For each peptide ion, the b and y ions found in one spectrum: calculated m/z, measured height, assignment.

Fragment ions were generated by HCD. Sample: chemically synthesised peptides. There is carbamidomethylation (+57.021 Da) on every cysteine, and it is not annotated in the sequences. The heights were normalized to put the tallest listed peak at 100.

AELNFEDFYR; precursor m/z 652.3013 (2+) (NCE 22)
- 201.09 100 b2
- 990.43 86 y7
- 552.26 84 y8²⁺
- 729.32 74 y5
- 876.39 74 y6
- 1103.52 52 y8
- 314.17 35 b3
- 600.28 34 y4
- 428.21 22 b4
- 575.28 18 b5
- 485.25 14 y3
- 338.18 13 y2
- 175.12 11 y1
- 616.78 7 y9²⁺
- 495.72 5 y7²⁺
- 704.33 4 b6
- 438.70 4 y6²⁺
- 819.35 3 b7
- 966.42 2 b8
- 1129.48 2 b9
- 1232.56 1 y9

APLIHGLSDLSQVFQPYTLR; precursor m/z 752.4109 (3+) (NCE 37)
- 649.37 100 y5
- 924.49 66 y7
- 175.12 38 y1
- 904.49 27 b9
- 777.43 26 y6
- 1023.56 15 y8
- 552.31 13 y4
- 452.75 13 b9²⁺
- 1017.57 13 b10
- 532.32 10 b5
- 169.10 9 b2
- 1232.66 9 b12
- 282.18 9 b3
- 389.25 8 y3
- 702.43 8 b7
- 1104.60 8 b11
- 288.20 7 y2
- 325.19 7 y5²⁺
- 589.35 6 b6
- 509.29 6 b10²⁺
- 789.46 5 b8
- 552.81 5 b11²⁺
- 1151.62 4 y9
- 395.27 2 b4
- 1238.65 2 y10
- 616.84 2 b12²⁺

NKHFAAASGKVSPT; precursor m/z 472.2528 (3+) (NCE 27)
- 675.37 100 y7
- 335.18 74 b6²⁺
- 217.12 68 y2
- 370.70 63 b7²⁺
- 299.66 54 b5²⁺
- 746.40 49 y8
- 588.34 46 y6
- 599.82 43 b12²⁺
- 817.44 31 y9
- 598.31 28 b5
- 669.35 28 b6
- 380.20 23 b3
- 304.15 22 y3
- 556.30 20 b11²⁺
- 527.27 17 b4
- 414.21 15 b8²⁺
- 264.14 14 b4²⁺
- 740.38 13 b7
- 243.15 11 b2
- 586.81 10 y12²⁺
- 531.31 9 y5
- 506.77 9 b10²⁺
- 338.19 8 y7²⁺
- 373.71 6 y8²⁺
- 888.48 5 y10
- 650.85 5 y13²⁺
- 120.07 4 y1
- 409.22 3 y9²⁺
- 884.44 2 b9
- 648.35 2 b13²⁺
- 518.28 2 y11²⁺
- 442.72 2 b9²⁺
- 190.61 1 b3²⁺

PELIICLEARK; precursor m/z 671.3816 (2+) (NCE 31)
- 889.49 100 y7
- 340.19 84 b3
- 227.10 70 b2
- 776.41 65 y6
- 1002.58 51 y8
- 1115.66 39 y9
- 453.27 34 b4
- 558.33 14 y9²⁺
- 616.38 13 y5
- 374.25 13 y3
- 1244.70 12 y10
- 147.11 9 y1
- 503.29 7 y4
- 622.86 7 y10²⁺
- 566.35 6 b5
- 445.25 5 y7²⁺
- 726.39 2 b6

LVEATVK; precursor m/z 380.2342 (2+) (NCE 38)
- 147.11 100 y1
- 547.31 63 y5
- 246.18 56 y2
- 347.23 43 y3
- 418.27 33 y4
- 646.38 27 y6
- 213.16 16 b2

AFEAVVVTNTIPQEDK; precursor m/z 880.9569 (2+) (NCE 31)
- 616.29 100 y5
- 419.19 28 b4
- 518.26 23 b5
- 348.16 22 b3
- 219.11 16 b2
- 1144.58 15 y10
- 1045.52 14 y9
- 1243.65 13 y11
- 944.47 6 y8
- 391.18 6 y3
- 729.38 5 y6
- 716.40 4 b7
- 147.11 4 y1
- 262.14 4 y2
- 830.43 3 y7
- 1342.72 3 y12
- 817.45 3 b8
- 1413.76 2 y13

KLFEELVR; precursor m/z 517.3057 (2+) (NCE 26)
- 792.43 100 y6
- 905.51 61 y7
- 645.36 16 y5
- 516.31 12 y4
- 242.19 12 b2
- 518.30 11 b4
- 175.12 7 y1
- 387.27 5 y3
- 859.49 3 b7
- 389.25 2 b3
- 274.19 2 y2
- 396.72 1 y6²⁺
- 760.42 1 b6
- 647.34 1 b5
- 453.26 1 y7²⁺

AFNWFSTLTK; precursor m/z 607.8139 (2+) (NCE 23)
- 996.51 100 y8
- 696.39 84 y6
- 882.47 60 y7
- 219.11 47 b2
- 498.76 41 y8²⁺
- 333.16 37 b3
- 549.32 36 y5
- 519.24 14 b4
- 572.30 14 y9²⁺
- 248.16 10 y2
- 462.29 9 y4
- 666.30 6 b5
- 147.11 6 y1
- 361.24 3 y3
- 1068.51 3 b9
- 441.74 2 y7²⁺
- 753.34 2 b6
- 967.47 2 b8
- 1143.58 1 y9

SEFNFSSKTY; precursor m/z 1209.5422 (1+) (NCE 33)
- 625.26 100 b5
- 478.19 99 b4
- 1028.47 81 b9
- 217.08 78 b2
- 364.15 66 b3
- 411.22 66 y3
- 498.26 48 y4
- 585.29 46 y5
- 732.36 35 y6
- 712.29 26 b6
- 993.47 25 y8
- 283.13 21 y2
- 846.40 17 y7
- 927.42 11 b8
- 799.33 11 b7

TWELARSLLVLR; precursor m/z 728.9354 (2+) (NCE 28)
- 175.12 100 y1
- 520.85 70 y9²⁺
- 1282.75 60 b11
- 288.13 43 b2
- 1169.67 34 b10
- 417.18 30 b3
- 700.47 30 y6
- 1070.60 18 b9
- 757.40 16 b6
- 585.34 15 b10²⁺
- 288.20 13 y2
- 387.27 13 y3
- 535.80 7 b9²⁺
- 530.26 6 b4
- 500.36 6 y4
- 601.30 5 b5
- 678.41 5 y11²⁺